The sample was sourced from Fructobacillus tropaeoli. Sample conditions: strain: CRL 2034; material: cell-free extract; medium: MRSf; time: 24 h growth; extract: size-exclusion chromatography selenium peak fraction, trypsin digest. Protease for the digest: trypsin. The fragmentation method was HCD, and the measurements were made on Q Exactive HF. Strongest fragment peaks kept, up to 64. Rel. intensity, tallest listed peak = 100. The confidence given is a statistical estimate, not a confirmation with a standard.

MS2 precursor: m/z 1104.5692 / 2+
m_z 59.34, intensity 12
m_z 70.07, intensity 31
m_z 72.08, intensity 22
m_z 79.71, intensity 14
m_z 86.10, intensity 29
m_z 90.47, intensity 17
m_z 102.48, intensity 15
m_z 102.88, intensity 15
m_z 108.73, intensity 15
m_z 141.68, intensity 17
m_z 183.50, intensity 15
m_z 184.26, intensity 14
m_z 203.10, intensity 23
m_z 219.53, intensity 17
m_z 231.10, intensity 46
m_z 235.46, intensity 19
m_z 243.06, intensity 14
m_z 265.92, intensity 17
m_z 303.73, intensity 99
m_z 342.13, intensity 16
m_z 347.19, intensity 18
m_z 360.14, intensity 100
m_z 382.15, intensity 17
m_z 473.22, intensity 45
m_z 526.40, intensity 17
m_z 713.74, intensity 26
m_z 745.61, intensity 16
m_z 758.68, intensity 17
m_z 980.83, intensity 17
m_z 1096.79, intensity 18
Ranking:
1. TEELVSAYVDSIVQVVEAEK - weak
Identified fragments: b3+ 360.14, b2+ 231.10, b4+ 473.22, imm(L/I) 86.10, a2+ 203.10, imm(V) 72.08, y3+ 347.19, b3-H2O+ 342.13